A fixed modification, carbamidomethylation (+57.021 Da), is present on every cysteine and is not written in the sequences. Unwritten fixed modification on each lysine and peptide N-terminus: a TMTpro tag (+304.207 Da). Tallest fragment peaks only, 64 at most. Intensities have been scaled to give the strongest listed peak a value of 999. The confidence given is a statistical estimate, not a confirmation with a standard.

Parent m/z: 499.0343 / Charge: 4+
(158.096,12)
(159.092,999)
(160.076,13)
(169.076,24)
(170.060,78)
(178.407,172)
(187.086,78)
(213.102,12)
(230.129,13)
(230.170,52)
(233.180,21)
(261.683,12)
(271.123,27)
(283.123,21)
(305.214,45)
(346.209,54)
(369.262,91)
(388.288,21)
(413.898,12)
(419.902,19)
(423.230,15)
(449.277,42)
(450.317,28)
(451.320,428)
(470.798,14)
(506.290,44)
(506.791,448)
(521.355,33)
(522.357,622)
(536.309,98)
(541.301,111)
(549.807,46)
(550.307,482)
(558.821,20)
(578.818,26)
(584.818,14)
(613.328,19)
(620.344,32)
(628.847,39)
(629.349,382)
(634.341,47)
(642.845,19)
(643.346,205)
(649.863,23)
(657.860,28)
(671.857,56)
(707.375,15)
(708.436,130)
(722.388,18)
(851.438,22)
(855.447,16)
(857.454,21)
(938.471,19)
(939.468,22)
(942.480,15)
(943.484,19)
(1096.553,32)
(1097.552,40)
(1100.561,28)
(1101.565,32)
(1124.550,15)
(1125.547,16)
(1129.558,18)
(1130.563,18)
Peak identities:
Imm-W 159.092
y2++ 261.683
whole tag 305.214
y3-NH3++ 346.209
b1++ 369.262
b2++ 449.277
y1+ 451.320
b3++ 506.791
y2+ 522.357
b4-H2O++ 541.301
b4++ 550.307
b5-H2O++ 634.341
b5++ 643.346
y3+ 708.436
Match: KCDSWWAK (confident)
Modifications: only the fixed ones | Chemical formula: C73[13C]21H144N16[15N]6O22S | Bonds covered: 7 of 7 | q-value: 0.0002

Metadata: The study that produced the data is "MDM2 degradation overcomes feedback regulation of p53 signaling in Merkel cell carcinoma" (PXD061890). Organism: Homo sapiens. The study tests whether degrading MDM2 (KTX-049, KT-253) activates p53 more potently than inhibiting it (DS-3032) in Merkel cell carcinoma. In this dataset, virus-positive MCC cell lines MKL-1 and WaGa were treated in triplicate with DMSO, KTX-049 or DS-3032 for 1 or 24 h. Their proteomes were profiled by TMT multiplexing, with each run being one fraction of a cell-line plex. Digestion: trypsin. MS2 spectra: HCD, acquired on Orbitrap Fusion Lumos.